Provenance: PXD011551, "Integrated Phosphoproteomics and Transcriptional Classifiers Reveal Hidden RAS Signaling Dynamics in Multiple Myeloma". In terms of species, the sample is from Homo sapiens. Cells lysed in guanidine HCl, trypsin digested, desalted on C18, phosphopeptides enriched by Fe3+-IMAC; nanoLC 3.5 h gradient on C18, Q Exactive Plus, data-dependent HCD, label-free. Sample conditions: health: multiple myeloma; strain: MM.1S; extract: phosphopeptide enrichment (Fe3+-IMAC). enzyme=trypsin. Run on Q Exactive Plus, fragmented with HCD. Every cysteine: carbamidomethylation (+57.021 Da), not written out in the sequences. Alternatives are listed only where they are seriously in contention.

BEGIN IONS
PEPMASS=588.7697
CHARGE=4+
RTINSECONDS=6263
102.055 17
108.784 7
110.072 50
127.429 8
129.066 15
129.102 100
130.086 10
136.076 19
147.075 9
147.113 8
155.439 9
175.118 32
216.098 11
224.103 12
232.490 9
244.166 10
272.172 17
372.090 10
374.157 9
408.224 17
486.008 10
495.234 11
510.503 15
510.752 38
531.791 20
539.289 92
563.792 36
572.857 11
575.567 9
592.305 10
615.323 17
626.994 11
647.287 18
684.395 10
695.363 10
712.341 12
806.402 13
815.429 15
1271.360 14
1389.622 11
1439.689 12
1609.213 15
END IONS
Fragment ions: -
Proposed peptides: no reliable match
Neutral mass: 2351.050 Da